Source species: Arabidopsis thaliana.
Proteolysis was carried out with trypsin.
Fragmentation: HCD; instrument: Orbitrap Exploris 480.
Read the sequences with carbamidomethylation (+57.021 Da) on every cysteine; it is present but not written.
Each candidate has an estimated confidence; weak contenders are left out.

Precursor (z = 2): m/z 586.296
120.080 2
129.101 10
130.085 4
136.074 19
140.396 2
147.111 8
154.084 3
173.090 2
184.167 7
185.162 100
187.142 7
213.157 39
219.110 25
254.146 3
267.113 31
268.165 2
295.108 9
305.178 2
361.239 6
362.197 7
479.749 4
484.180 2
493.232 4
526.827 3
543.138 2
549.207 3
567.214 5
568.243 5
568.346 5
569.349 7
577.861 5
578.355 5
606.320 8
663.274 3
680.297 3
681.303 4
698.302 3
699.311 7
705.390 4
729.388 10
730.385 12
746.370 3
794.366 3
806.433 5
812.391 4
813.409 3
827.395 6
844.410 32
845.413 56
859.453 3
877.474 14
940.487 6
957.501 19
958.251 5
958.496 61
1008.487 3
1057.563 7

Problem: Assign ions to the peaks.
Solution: 147.11 [y1 +K] | 305.18 [y3 +SA] | 362.20 [y4 +G] | 493.23 [y5 +M] | 606.32 [y6 +I] | 705.39 [y7 +V] | 806.43 [y8 +T] | 877.47 [y9 +A] | 295.11 [b2 +YM] | 129.10 [y1-H2O] | 130.09 [y1-NH3] | 859.45 [y9-H2O] | 267.11 [a2] | 136.07 [imm. Y]

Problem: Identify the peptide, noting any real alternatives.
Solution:
1) YMATVIMGSAK: high

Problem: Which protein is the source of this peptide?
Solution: WD repeat-containing protein LWD2 (LWD2, Q38960), residues 237 to 247.

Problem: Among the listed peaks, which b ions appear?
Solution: b2.

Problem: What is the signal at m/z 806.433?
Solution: Assignment for m/z 806.433: y8, i.e. the last 8 residues (TVIMGSAK), charge 1+.